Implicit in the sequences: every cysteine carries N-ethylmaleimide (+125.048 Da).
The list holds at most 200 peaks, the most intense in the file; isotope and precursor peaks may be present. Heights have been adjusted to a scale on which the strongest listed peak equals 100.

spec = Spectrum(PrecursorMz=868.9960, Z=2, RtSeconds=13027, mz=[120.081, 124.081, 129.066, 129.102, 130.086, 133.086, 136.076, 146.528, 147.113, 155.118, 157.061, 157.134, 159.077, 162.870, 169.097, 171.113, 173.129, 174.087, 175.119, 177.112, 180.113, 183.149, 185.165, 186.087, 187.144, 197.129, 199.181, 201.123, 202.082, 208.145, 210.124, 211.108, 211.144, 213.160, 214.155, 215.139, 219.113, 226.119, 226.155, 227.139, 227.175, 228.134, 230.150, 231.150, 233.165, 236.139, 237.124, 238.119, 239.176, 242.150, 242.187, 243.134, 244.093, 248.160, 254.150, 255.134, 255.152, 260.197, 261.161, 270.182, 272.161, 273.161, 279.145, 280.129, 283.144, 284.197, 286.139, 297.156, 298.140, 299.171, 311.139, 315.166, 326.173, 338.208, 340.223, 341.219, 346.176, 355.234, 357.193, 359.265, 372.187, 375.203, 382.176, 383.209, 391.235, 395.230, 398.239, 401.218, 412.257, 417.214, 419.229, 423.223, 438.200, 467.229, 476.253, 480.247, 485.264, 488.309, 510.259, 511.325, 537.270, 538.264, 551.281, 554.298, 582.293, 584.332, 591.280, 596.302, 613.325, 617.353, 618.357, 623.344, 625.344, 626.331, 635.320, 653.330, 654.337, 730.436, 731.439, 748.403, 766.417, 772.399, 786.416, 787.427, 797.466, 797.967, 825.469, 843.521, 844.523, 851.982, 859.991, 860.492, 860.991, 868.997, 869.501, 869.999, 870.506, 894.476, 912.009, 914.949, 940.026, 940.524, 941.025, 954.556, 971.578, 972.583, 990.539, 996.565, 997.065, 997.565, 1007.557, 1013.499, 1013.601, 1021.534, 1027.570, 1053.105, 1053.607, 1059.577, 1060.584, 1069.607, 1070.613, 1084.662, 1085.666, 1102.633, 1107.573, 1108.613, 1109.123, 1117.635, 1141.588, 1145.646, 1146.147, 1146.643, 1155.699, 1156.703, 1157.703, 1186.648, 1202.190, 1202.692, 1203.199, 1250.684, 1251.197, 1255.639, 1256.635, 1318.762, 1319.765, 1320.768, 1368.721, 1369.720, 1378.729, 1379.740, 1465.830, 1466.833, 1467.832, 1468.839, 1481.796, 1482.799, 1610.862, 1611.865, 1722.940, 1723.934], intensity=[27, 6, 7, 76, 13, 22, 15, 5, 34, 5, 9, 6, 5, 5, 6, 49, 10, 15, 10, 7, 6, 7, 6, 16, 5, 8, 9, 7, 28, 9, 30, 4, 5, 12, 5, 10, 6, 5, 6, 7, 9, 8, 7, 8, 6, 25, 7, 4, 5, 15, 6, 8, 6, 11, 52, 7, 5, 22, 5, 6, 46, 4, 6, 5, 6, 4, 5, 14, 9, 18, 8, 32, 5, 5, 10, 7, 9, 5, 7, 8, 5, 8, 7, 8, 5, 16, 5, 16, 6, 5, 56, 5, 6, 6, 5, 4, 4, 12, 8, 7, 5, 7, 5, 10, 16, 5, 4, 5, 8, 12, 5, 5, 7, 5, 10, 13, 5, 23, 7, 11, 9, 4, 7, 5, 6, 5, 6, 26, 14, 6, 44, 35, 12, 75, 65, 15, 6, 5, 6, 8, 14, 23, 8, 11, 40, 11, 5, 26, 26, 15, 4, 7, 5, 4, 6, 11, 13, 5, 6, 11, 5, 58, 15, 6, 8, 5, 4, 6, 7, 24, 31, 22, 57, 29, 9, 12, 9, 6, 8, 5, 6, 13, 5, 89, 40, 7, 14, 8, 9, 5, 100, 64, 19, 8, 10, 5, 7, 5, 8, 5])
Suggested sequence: [+42.0106]-TKFYALQILEEVIK (prob. 90%)
Modified residues: acetylation on the N-terminus
Chemical formula: C83H133N17O23
Calculated mass: 1735.9760 Da
Precursor error: +0.8 ppm
Taxon: Drosophila melanogaster
Observed mass: 1735.977 Da
Annotation:
m/z 120.081: imm F
m/z 129.102: y1-H2O+
m/z 130.086: y1-NH3+
m/z 136.076: imm Y
m/z 147.113: y1+
m/z 185.165: int. VI-CO
m/z 199.181: int. IL-CO
m/z 213.160: int. VI
m/z 214.155: int. LQ-CO
m/z 215.139: int. LE-CO
m/z 227.175: int. IL
m/z 242.150: int. LQ
m/z 242.187: y2-H2O+
m/z 243.134: int. LE
m/z 254.150: b2-H2O+
m/z 255.134: b2-NH3+
m/z 255.152: b2-H2O+ isotope
m/z 260.197: y2+
m/z 272.161: b2+
m/z 273.161: b2+ isotope
m/z 283.144: int. FY-CO
m/z 311.139: int. FY
m/z 355.234: int. LQI
m/z 359.265: y3+
m/z 382.176: int. FYA
m/z 391.235: a3+
m/z 401.218: b3-H2O+
m/z 419.229: b3+
m/z 476.253: int. YALQ
m/z 485.264: int. ILEE
m/z 488.309: y4+
m/z 554.298: a4+
m/z 582.293: b4+
m/z 617.353: y5+
m/z 618.357: y5+ isotope
m/z 625.344: b10++
m/z 635.320: b5-H2O+
m/z 653.330: b5+
m/z 654.337: b5+ isotope
m/z 730.436: y6+
m/z 731.439: y6+ isotope
m/z 748.403: b6-H2O+
m/z 766.417: b6+
m/z 797.466: y13++
m/z 797.967: y13++ isotope
m/z 843.521: y7+
m/z 844.523: y7+ isotope
m/z 859.991: precursor-H2O++
m/z 860.492: precursor-H2O++ isotope
m/z 860.991: precursor-H2O++ 2nd isotope
m/z 868.997: precursor++
m/z 869.501: precursor++ isotope
m/z 869.999: precursor++ 2nd isotope
m/z 870.506: precursor++ 3rd isotope
m/z 894.476: b7+
m/z 954.556: y8-NH3+
m/z 971.578: y8+
m/z 972.583: y8+ isotope
m/z 990.539: b8-NH3+
m/z 1007.557: b8+
m/z 1084.662: y9+
m/z 1085.666: y9+ isotope
m/z 1102.633: b9-H2O+
m/z 1155.699: y10+
m/z 1156.703: y10+ isotope
m/z 1157.703: y10+ 2nd isotope
m/z 1318.762: y11+
m/z 1319.765: y11+ isotope
m/z 1320.768: y11+ 2nd isotope
m/z 1378.729: b11+
m/z 1379.740: b11+ isotope
m/z 1465.830: y12+
m/z 1466.833: y12+ isotope
m/z 1467.832: y12+ 2nd isotope
m/z 1468.839: y12+ 3rd isotope

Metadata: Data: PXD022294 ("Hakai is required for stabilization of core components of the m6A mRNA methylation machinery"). The sample is from Drosophila melanogaster. Sample details: strain: S2R+; material: cells; genotype: control knockdown (lacZ dsRNA). Protein cleavage by trypsin. These are HCD spectra acquired on Q Exactive Plus.